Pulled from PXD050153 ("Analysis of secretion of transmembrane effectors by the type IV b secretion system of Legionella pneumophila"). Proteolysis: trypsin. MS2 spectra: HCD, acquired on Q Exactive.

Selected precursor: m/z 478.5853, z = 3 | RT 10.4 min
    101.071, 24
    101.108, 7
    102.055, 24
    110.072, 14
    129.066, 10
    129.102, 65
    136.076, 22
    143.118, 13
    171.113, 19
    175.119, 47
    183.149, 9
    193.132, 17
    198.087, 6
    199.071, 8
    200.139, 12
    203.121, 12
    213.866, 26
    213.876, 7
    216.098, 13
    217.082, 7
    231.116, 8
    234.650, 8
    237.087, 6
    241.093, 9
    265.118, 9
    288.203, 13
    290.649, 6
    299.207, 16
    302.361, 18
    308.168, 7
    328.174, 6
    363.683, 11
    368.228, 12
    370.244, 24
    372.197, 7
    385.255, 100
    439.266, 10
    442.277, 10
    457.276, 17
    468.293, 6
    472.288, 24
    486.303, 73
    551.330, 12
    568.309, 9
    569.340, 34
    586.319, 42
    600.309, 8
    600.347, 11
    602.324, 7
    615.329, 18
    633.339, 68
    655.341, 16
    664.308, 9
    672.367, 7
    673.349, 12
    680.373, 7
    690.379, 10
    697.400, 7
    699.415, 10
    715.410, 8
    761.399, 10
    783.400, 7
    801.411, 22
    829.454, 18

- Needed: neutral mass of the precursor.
  The value is 1432.734 Da, the product of (m/z − 1.00728) and 3.

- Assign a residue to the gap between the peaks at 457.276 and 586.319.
  Observed 129.043, residue mass 129.043, matched to glutamate (E).

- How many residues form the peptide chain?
  Peptide length = 13 residues.

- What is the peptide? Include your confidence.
  KAVASESQM(ox)TPLR [0.99]

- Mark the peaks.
  y3 at 385.255 | y4 at 486.303 | y5 at 633.339 | y1 at 175.119 | b6 at 586.319 | y5-CH4SO at 569.340 | Q immonium at 101.071 | b4 at 370.244 | E immonium at 102.055 | b8 at 801.411 | AV internal at 171.113 | y5-H2O at 615.329 | b5 at 457.276 | y3++ at 193.132 | b7-H2O at 655.341 | b3 at 299.207 | y2 at 288.203 | AV-CO internal at 143.118 | SQ internal at 216.098 | y3-NH3 at 368.228 | b2 at 200.139 | b7 at 673.349 | b5-H2O at 439.266 | y6 at 761.399 | b6-H2O at 568.309 | y4-H2O++ at 234.650 | SE-H2O internal at 199.071 | y6-H2O++ at 372.197 | y5-H2O++ at 308.168 | b8-H2O at 783.400 | y6-CH4SO at 697.400 | a1 at 101.108 | SE internal at 217.082 | b7-H2O++ at 328.174 | SQ-H2O internal at 198.087 | y4-H2O at 468.293

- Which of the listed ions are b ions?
  b2, b3, b4, b5, b6, b7 and b8.

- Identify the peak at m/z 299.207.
  The ion at m/z 299.207 is b3, corresponding to the first 3 residues (KAV), charge 1+.

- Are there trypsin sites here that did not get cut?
  No cut occurred after K1, so the count is 1.